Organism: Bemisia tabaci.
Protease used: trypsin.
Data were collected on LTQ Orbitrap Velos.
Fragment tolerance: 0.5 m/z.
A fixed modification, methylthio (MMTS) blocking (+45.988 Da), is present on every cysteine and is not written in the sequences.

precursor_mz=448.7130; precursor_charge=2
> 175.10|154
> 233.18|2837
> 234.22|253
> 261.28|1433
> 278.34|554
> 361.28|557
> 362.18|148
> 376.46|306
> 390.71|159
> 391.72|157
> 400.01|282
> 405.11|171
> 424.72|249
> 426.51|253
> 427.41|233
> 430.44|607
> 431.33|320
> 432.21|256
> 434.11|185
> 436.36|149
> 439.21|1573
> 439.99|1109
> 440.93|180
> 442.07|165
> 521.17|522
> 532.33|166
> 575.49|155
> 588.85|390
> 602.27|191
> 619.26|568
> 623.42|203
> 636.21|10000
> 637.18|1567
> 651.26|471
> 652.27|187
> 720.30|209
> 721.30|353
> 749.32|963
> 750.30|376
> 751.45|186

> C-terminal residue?
K, that is, lysine.

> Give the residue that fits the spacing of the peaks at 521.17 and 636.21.
Gap of 115.04 observed, consistent with residue mass 115.03 for aspartate (D).

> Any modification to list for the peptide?
No modifications to list.

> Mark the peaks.
y2 278.34, y4 521.17, y5 636.21, y6 749.32, a2 233.18, b2 or y4++ 261.28, y5 13C 637.18

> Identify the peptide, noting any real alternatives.
1) FLDNEMK - firm